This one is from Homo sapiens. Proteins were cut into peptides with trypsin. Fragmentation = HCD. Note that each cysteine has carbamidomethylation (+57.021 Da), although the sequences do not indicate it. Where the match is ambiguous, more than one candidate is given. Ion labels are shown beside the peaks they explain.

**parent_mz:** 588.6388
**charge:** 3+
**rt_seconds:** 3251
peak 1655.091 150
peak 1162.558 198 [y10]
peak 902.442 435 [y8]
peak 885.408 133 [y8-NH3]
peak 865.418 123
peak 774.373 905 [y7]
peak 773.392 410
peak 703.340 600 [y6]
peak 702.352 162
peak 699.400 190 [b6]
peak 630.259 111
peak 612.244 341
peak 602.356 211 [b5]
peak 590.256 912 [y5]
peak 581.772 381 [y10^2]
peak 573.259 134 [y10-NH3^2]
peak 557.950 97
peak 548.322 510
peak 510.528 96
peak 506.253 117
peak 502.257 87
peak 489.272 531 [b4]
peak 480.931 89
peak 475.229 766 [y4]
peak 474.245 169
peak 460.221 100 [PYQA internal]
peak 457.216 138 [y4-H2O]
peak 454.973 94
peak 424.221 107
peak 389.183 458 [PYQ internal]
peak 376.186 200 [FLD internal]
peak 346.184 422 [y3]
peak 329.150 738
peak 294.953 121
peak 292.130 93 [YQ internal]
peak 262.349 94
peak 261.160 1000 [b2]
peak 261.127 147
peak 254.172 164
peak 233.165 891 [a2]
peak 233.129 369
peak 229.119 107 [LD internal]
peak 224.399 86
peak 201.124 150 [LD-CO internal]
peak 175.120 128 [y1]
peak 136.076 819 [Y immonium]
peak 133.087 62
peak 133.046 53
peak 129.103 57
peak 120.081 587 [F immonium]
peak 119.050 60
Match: LFLDIPYQALDQ(deam)GNR
Match probability: 98%
Not ruled out: -
Chemical formula: C80H122N20O25
Calculated monoisotopic mass: 1762.8890 Da
Error: +3.2 ppm
Matched intensity: 69%
Cleavages seen: 11 of 14
Source protein: Ornithine decarboxylase antizyme 3 (OAZ3, Q9UMX2)
Protein positions: 144-158
Measured neutral mass: 1762.895 Da
Residues the ladder does not order: L1-F2, L3-D4, G13-N14